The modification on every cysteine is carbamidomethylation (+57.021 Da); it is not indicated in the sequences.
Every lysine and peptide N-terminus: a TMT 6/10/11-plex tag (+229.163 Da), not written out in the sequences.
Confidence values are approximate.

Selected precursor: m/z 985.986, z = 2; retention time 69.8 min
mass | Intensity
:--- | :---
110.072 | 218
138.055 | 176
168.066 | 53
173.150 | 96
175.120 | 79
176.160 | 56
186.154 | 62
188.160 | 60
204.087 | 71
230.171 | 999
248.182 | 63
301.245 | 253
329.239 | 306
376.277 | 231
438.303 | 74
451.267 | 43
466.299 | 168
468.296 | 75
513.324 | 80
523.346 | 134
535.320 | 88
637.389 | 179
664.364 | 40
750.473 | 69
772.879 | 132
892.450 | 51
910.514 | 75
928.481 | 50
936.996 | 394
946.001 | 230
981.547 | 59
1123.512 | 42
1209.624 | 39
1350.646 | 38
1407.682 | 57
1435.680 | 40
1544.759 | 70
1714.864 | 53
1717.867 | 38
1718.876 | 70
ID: VHS[Phospho]ENNACINFK
Match probability: 99%
Not ruled out: -
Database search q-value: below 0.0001 | Protein: Cyclin-dependent kinase 14 (Cdk14, O35495) | Residues: 93-104 | Taxon: Mus musculus
Assignments: whole tag (230.171), precursor-H3PO4 2+ (936.996), b1 (329.239), a1 (301.245), y1 (376.277), immonium H (110.072), y3 (637.389), b2 (466.299), y2 (523.346), y11-H3PO4 2+ (772.879), b3-H3PO4 (535.320), a2 (438.303), y11-H3PO4 (1544.759), y4 (750.473), y6 (981.547), y10-H3PO4 (1407.682), b6-H3PO4 (892.450), b8-H3PO4 (1123.512), b4-H3PO4 (664.364), y8 (1209.624), b10-H3PO4 (1350.646)

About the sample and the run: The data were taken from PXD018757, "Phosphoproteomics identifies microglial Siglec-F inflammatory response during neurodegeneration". Origin (species): Mus musculus. Recorded for this sample: method: TMT labelled, phosphopeptide enrichment, LC-MS/MS. Proteins were subjected to digestion with trypsin. Fragmentation: HCD.